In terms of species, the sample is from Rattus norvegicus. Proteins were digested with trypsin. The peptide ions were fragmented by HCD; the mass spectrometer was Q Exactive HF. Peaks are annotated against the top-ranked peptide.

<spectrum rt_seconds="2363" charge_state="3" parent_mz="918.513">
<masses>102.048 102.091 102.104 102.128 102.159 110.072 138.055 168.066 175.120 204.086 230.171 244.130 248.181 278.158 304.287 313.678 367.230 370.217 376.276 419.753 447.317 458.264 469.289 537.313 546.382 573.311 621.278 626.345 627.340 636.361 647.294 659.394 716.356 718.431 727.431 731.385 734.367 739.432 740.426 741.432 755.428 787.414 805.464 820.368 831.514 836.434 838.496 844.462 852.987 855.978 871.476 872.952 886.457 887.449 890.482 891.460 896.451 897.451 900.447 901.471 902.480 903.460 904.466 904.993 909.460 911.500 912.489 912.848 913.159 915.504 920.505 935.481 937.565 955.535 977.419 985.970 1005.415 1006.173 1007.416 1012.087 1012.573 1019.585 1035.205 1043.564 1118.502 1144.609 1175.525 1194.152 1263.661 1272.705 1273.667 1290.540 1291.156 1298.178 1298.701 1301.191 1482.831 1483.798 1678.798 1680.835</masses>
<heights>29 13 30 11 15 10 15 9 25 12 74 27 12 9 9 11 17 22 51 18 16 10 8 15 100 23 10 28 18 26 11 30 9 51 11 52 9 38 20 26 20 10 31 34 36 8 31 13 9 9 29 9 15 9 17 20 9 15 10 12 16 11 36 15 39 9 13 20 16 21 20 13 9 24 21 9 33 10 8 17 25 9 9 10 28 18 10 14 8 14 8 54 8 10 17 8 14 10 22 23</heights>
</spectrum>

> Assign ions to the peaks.
- imm H, 110.072
- y1, 175.120
- whole tag, 230.171
- b1, 367.230
- y9++, 458.264
- b5++, 537.313
- b7++, 636.361
- b4, 716.356
- y7, 731.385
- b9++, 741.432
- b10++, 805.464
- y8, 844.462
- b11++, 855.978
- b12-NH3++, 911.500
- parent-H2O+++, 912.489
- parent-NH3+++, 912.848
- y9, 915.504
- b13++, 955.535
- b14++, 1012.087
- y17++, 1019.585
- y10, 1043.564
- y11, 1144.609
- y20++, 1194.152
- y14, 1482.831

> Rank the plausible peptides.
- (tmt)-HGYEK(tmt)PTPIQTQAIPAIMSGR 0.99

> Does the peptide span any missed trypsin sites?
There are none.